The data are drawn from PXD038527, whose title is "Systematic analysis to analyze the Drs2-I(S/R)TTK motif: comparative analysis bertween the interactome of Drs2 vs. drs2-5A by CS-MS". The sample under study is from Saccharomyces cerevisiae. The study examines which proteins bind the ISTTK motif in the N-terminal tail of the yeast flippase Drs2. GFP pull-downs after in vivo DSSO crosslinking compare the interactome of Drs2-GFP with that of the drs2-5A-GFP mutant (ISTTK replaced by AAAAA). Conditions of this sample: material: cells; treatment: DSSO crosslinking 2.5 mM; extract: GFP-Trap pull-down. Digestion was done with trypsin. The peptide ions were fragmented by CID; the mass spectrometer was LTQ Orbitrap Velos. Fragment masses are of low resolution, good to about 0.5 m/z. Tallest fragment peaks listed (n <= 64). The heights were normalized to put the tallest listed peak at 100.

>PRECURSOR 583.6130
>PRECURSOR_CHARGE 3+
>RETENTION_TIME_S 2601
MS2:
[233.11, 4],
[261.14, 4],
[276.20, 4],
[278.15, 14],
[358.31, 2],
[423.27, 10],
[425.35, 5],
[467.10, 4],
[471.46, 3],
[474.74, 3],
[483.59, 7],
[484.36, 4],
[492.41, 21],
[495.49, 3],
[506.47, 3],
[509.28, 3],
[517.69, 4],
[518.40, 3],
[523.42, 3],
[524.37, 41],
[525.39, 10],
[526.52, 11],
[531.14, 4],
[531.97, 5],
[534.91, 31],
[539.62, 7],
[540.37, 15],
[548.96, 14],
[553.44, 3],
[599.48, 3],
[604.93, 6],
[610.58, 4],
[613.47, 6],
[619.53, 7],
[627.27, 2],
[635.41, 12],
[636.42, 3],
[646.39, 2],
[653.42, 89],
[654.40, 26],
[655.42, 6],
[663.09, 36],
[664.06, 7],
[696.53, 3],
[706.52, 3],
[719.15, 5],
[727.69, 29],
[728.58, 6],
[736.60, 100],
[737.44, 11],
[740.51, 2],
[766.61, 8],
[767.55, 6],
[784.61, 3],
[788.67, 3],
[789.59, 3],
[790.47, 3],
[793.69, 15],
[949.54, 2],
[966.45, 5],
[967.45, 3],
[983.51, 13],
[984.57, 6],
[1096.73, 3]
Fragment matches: 276.20 -> y2, 423.27 -> y3, 524.37 -> y4, 653.42 -> y5, 766.61 -> y6, 619.53 -> y10(2+), 663.09 -> y11(2+), 736.60 -> y12(2+), 793.69 -> y13(2+), 278.15 -> b2, 425.35 -> b3, 983.51 -> b8, 492.41 -> b8(2+), 1096.73 -> b9, 548.96 -> b9(2+), 613.47 -> b10(2+), 635.41 -> y5-H2O, 261.14 -> b2-NH3, 966.45 -> b8-NH3, 525.39 -> y4 isotope, 654.40 -> y5 isotope, 967.45 -> b8-NH3 isotope, 984.57 -> b8 isotope
Best match: YNFSNKNDIETFTR
Reliability: near certain
PTMs: none
Formula: C77H113N21O26
Mass error: +0.3 ppm
Cleavages seen: 9 of 13
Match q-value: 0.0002
Neutral mass: 1747.817 Da